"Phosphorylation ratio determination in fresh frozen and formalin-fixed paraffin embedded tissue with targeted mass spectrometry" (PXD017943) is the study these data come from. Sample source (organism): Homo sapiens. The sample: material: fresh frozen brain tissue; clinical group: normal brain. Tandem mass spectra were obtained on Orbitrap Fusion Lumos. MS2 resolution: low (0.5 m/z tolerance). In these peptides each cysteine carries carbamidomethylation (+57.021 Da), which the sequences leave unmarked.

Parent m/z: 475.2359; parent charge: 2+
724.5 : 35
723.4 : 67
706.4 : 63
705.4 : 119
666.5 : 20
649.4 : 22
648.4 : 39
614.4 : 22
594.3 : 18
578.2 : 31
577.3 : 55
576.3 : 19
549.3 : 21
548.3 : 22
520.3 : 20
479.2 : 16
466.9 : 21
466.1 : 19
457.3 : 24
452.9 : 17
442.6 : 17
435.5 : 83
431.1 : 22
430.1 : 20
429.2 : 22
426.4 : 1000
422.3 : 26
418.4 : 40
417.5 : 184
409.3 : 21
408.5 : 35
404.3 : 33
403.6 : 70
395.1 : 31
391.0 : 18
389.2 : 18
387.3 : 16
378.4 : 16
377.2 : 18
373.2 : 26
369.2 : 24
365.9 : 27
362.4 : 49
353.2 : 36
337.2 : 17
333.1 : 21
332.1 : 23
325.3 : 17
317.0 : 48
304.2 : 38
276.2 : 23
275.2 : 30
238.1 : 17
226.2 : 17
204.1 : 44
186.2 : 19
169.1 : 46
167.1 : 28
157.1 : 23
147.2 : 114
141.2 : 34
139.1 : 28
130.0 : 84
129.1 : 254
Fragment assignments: 147.2 (y1+ +K), 275.2 (y2+ +Q), 404.3 (y3+ +E), 705.4 (y6+ +SVD), 332.1 (b3+ +IMS), 129.1 (y1-H2O+), 304.2 (a3+), 706.4 (y6+ isotope)
Best hit: IMSVDEQK (confidence 80%) / QS(+79.97)GHGKKK (confidence 15%)
More than one sequence is compatible with the scan.